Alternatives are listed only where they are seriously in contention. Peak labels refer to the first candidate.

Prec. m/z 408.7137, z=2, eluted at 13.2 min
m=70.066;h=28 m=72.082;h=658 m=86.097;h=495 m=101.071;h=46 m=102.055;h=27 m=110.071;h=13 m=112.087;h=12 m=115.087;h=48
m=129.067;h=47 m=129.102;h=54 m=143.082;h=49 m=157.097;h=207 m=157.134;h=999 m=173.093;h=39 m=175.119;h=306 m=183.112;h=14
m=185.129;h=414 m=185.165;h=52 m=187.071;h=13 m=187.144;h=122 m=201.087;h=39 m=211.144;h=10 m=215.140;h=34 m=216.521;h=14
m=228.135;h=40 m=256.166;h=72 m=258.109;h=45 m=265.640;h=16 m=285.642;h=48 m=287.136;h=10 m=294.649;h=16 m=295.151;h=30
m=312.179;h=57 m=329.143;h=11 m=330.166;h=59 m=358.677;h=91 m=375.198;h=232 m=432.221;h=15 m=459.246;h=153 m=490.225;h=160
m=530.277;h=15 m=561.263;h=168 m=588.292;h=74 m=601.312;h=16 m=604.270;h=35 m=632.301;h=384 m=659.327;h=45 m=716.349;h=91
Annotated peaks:
* 175.12 = y(1)
* 375.20 = y(3)
* 490.23 = y(4)
* 561.26 = y(5)
* 632.30 = y(6)
* 185.13 = b(2)
* 256.17 = b(3)
* 287.14 = y(2)-NH3
* 157.13 = a(2)
* 115.09 = internal-AA-CO
* 143.08 = internal-AA
* 173.09 = internal-AE-CO
* 187.07 = internal-AD
* 201.09 = internal-AE
* 258.11 = internal-AAD
* 329.14 = internal-AADA
* 86.10 = L/I immonium
* 102.06 = E immonium
* 112.09 = R-NH3 immonium
Candidates:
#1 ALAADAER	probable
PTMs: none; Calculated monoisotopic mass: 815.4137 Da; Mass error: -1.1 ppm; Share of listed intensity explained: 63%; Backbone bonds with an ion: 5 of 7; Protein match: Uncharacterized protein (FRAAL5893, Q0RDF1); Residues: 101-108; Protein's organism: Frankia alni; Neutral mass: 815.413 Da; Order not shown by the fragments: A1-L2, A6-E7
Likely also present: VGAEFHR (2+), giving b(2) 157.10, b(3) 228.14, y(2) 312.18, y(3) 459.25, y(4) 588.29, y(5) 659.33, y(6) 716.35

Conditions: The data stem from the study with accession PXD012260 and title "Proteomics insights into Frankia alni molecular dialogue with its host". The sample was taken from Frankia alni ACN14a. Sample conditions: strain: ACN14a. Protease: trypsin. Acquisition instrument: Q Exactive.